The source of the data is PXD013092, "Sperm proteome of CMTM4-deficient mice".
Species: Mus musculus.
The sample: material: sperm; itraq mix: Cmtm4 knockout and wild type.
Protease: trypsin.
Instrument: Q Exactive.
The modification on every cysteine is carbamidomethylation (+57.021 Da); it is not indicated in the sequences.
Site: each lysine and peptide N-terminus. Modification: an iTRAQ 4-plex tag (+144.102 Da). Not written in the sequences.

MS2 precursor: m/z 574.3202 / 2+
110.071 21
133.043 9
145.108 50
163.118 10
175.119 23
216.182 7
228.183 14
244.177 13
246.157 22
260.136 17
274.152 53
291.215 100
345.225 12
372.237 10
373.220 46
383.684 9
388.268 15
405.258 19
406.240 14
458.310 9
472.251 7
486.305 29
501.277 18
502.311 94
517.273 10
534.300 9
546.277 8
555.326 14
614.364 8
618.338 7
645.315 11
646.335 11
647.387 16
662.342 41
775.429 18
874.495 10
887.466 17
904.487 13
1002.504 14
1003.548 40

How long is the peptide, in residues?
A total of 7 residues.

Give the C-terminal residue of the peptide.
K, that is, lysine.

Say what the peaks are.
291.215 y1 +K, 405.258 y2 +N, 502.311 y3 +P, 662.342 y4 +C, 775.429 y5 +L, 874.495 y6 +V, 274.152 b1 +E, 373.220 b2 +V, 486.305 b3 +L, 646.335 b4 +C, 645.315 y4-NH3, 246.157 a1, 345.225 a2, 458.310 a3, 618.338 a4, 133.043 immonium C(cam), 145.108 whole tag

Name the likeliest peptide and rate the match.
EVLCPNK - 0.99

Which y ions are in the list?
y1, y2, y3, y4, y5 and y6.